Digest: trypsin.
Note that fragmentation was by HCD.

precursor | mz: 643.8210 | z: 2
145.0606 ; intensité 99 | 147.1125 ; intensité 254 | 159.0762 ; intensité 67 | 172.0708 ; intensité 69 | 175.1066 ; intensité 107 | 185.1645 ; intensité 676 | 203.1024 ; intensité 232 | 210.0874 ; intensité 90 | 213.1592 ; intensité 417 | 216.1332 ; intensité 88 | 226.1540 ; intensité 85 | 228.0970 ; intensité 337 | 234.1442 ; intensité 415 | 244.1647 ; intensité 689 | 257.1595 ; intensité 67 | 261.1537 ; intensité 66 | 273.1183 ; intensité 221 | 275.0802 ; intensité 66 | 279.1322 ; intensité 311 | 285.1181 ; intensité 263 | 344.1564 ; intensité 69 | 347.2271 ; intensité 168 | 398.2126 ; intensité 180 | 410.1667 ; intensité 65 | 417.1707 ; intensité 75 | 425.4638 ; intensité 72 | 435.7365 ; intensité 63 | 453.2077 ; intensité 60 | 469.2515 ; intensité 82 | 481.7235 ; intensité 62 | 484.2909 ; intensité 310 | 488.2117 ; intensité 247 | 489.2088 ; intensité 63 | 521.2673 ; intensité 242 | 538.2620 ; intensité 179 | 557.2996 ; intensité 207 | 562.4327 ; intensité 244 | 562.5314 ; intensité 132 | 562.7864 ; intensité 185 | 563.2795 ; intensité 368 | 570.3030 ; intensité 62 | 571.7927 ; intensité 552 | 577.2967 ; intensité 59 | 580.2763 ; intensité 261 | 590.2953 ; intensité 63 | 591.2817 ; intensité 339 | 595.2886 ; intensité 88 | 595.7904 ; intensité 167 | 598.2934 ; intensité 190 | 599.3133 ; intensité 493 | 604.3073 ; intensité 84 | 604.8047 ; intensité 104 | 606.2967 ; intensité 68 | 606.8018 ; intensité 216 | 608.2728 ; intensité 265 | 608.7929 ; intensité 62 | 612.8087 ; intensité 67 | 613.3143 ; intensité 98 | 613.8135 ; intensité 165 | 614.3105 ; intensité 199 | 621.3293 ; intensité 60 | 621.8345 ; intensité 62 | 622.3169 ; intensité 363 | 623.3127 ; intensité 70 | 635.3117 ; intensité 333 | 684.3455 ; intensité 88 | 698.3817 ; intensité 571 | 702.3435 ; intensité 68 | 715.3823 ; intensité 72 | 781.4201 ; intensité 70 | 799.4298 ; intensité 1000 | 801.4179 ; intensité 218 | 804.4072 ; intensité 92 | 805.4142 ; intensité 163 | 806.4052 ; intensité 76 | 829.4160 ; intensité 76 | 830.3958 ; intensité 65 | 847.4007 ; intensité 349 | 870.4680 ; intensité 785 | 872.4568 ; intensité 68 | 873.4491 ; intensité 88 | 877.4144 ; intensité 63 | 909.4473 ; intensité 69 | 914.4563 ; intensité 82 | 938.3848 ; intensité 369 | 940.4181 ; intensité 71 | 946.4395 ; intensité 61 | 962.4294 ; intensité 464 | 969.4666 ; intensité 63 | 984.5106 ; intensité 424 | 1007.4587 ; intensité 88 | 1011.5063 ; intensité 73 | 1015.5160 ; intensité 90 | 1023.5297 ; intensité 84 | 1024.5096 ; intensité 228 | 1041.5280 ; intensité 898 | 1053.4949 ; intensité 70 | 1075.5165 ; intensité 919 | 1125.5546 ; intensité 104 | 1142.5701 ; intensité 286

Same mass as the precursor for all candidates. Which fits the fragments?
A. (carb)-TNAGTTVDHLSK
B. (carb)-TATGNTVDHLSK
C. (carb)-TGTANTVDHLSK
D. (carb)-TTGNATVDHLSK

Which one? D, (carb)-TTGNATVDHLSK.

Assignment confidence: 0.99
Explained peaks:
145.0606 b1
147.1125 y1
159.0762 int. TG
172.0708 int. GN
216.1332 y2-H2O
228.0970 b2-H2O
234.1442 y2
273.1183 int. TGN
285.1181 b3-H2O
344.1564 int. TGNA
347.2271 y3
417.1707 b4
435.7365 y8++
453.2077 int. TVDH
484.2909 y4
488.2117 b5
521.2673 y10++
562.7864 y11-H2O++
563.2795 y11-NH3++
571.7927 y11++
599.3133 y5
635.3117 precursor-NH3++
698.3817 y6
781.4201 y7-H2O
799.4298 y7
870.4680 y8
940.4181 b9
984.5106 y9
1023.5297 y10-H2O
1024.5096 y10-NH3
1041.5280 y10
1053.4949 b10
1125.5546 y11-NH3
1142.5701 y11